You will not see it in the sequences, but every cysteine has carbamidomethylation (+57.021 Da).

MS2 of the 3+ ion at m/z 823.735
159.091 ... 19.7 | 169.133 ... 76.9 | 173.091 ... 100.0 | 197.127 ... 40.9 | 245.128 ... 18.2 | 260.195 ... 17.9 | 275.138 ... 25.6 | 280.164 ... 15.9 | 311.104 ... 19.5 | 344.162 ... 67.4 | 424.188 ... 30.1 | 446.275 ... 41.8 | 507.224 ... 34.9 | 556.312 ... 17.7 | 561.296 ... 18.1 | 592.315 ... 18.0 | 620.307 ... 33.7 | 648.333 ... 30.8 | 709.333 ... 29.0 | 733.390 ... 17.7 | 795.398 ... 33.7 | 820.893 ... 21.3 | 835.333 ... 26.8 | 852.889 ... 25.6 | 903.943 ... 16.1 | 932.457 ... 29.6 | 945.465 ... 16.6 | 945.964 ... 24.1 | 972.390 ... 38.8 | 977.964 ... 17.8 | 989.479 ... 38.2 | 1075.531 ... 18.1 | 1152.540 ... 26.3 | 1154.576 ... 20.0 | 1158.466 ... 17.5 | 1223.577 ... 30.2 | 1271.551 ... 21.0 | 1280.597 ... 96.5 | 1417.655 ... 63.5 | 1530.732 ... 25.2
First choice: TAFPVM(+15.99)YLLHGAYGHFSDWLK (prob. 99%)
Calculated mass: 2468.1987 Da
Explained intensity: 76%
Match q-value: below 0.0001
Neutral mass: 2468.183 Da
Residues whose order the peaks leave open: T1-A2, P4-M6, Y7-L8, L20-K21
What each peak is:
b2 173.091
y11 1280.597
internal-PV-CO 169.133
internal-PVM(+15.99) 344.162
y12 1417.655
y3 446.275
internal-PV 197.127
y8 989.479
internal-PVM(+15.99)Y 507.224
internal-PVM(+15.99)YL 620.307
y6 795.398
y5 648.333
y10 1223.577
internal-M(+15.99)YL 424.188
y7 932.457
y12++ 709.333
y9 1152.540
y13 1530.732
imm. W 159.091
internal-M(+15.99)Y 311.104
internal-FP 245.128
y4 561.296
y18++ 1075.531
y2 260.195
internal-PVM(+15.99)YLL 733.390
y15++ 903.943

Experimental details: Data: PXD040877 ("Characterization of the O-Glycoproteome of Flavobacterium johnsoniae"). Sample from Flavobacterium johnsoniae UW101. Conditions of this sample: strain: UW101; material: soluble fraction; extract: SDS-PAGE gel bands, trypsin digest. Protease: trypsin. Acquired on Orbitrap Fusion Lumos.